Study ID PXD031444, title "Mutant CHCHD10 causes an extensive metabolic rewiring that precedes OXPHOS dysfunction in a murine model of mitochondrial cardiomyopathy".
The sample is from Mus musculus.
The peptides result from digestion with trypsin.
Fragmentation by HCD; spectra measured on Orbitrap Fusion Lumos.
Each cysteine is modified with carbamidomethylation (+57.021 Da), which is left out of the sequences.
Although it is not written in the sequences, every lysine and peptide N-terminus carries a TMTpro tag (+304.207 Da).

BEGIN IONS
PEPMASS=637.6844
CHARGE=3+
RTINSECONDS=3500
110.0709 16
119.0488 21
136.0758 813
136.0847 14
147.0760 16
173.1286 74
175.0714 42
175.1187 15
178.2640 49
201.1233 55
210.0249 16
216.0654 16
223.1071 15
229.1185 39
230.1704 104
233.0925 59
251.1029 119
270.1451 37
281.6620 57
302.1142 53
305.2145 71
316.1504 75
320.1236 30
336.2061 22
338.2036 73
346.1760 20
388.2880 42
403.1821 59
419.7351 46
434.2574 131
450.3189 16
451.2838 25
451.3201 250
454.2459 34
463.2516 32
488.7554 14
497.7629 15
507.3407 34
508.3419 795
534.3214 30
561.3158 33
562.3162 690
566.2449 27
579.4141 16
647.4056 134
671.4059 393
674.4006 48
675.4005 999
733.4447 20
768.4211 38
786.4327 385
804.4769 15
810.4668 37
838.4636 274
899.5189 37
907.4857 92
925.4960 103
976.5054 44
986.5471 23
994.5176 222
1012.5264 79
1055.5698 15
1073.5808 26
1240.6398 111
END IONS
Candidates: {"EQIYSSLDYGK": "near certain"}
Mods: only the fixed ones; Monoisotopic mass: 1910.0282 Da; Mass error: +1.6 ppm; Share of listed intensity explained: 87%; Bonds covered: 10 of 10; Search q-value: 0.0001; Source protein: Spectrin beta chain, erythrocytic (Sptb, P15508); Location: 649-659; Protein's organism: Mus musculus; Neutral mass: 1910.031 Da; Residues whose order the peaks leave open: none
Ions assigned:
imm(Y): 136.0758
int(SS-CO): 147.0760
int(SL-CO): 173.1286
int(SS): 175.0714
int(SL): 201.1233
int(YS-CO): 223.1071
int(LD): 229.1185
int(YS-H2O): 233.0925
int(YS): 251.1029
whole tag: 305.2145
int(SLD): 316.1504
y3++: 336.2061
int(SSLD): 403.1821
b1: 434.2574
y1: 451.3201
y2: 508.3419
a2: 534.3214
b2: 562.3162
a3: 647.4056
y3: 671.4059
b3: 675.4005
y4-H2O: 768.4211
y4: 786.4327
a4: 810.4668
b4: 838.4636
y5: 899.5189
b5-H2O: 907.4857
b5: 925.4960
y6: 986.5471
b6-H2O: 994.5176
b6: 1012.5264
y7-H2O: 1055.5698
y7: 1073.5808
b8: 1240.6398